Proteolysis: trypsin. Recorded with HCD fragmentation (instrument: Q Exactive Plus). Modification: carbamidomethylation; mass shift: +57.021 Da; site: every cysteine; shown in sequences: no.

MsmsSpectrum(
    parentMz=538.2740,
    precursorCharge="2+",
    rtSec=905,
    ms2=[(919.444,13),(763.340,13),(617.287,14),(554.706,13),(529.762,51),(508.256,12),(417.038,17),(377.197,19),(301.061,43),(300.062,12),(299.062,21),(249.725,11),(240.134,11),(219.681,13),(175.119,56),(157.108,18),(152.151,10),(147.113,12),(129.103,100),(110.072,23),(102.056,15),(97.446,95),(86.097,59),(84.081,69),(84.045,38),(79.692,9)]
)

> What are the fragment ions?
- 175.119: y1
- 377.197: y3
- 763.340: y6
- 919.444: y7
- 157.108: y1-H2O
- 529.762: precursor-NH3^2
- 84.045: Imm-E-H2O
- 102.056: Imm-E

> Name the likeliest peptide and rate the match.
RRQEEAMR, probability 0.98

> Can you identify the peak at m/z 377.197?
m/z 377.197, ion y3, the last 3 residues (AMR), charge 1+.

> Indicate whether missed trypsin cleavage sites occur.
The number of missed sites is 2: after R1 and R2.